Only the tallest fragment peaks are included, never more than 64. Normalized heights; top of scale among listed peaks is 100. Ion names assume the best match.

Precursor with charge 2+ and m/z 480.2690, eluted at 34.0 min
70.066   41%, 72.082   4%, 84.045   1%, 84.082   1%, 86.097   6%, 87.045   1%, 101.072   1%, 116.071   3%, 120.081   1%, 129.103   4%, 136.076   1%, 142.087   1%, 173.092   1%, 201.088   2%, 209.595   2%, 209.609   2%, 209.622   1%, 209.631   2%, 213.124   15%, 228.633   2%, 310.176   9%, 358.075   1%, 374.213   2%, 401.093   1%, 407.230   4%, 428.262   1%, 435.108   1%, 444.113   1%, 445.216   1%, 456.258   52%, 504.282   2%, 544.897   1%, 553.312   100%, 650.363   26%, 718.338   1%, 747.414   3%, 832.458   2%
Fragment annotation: [(116.07, "y1"), (213.12, "y2"), (310.18, "y3"), (407.23, "y4"), (504.28, "y5"), (456.26, "b4"), (228.63, "b4++"), (553.31, "b5"), (650.36, "b6"), (747.41, "b7"), (374.21, "b7++"), (428.26, "a4"), (70.07, "P immonium"), (84.05, "Q-NH3 immonium"), (84.08, "K-NH3 immonium"), (101.07, "Q immonium")]
Putative peptide: KQQAPPPPP
How sure: medium
Other contenders: REAVPPPPP (very low)
More than one peptide fits the precursor and some of the fragments.

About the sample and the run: The sample was obtained from Homo sapiens. Sample conditions: material: ovarian tumor tissue; clinical group: high-grade serous ovarian carcinoma; extract: MHC class I immunoprecipitated peptides (W6/32). The peptides were analyzed without enzymatic digestion. The instrument used was Q Exactive HF.